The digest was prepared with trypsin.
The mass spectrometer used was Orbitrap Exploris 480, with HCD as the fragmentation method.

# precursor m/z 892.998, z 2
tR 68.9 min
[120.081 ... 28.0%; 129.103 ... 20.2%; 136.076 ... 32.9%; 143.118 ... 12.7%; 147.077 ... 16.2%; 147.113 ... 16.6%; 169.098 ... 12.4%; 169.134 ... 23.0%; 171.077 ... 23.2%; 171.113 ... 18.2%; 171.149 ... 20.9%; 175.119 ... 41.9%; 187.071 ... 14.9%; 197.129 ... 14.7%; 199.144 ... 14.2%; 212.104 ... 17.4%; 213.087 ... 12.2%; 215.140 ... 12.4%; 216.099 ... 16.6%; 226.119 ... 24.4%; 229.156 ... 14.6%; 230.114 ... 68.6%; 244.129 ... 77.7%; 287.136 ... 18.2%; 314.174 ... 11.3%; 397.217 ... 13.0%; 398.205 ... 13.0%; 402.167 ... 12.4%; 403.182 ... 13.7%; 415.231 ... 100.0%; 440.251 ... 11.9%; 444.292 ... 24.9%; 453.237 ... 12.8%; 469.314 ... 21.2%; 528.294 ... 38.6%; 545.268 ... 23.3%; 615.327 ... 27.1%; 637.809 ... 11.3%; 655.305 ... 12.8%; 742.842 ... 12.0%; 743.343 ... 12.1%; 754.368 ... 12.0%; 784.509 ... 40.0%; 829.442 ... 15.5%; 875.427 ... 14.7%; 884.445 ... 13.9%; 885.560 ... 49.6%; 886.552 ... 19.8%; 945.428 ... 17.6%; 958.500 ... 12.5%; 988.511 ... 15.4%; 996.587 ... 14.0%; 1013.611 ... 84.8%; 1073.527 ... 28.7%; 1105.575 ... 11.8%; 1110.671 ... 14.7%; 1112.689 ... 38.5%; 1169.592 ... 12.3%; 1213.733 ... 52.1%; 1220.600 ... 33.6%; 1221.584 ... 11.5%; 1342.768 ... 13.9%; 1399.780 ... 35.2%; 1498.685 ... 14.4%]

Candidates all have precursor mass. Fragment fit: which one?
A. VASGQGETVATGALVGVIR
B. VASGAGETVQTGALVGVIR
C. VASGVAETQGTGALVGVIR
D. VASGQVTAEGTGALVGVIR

Best fit: B
b and y ions matched in the spectrum: 6 for A, 10 for B, 5 for C and 6 for D.

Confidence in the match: 99%
Fragment matches: {"175.12": "y_1 +R", "444.29": "y_4 +GVI", "784.51": "y_8", "885.56": "y_9 +T", "1013.61": "y_10 +Q", "1112.69": "y_11 +V", "1213.73": "y_12 +T", "1342.77": "y_13 +E", "1399.78": "y_14 +G", "171.11": "b_2 +VA", "996.59": "y_10-NH3", "655.31": "b_8-H2O", "754.37": "b_9-H2O", "143.12": "a_2", "212.10": "TGA-H2O internal", "216.10": "ASG internal", "230.11": "TGA internal", "287.14": "QTG internal"}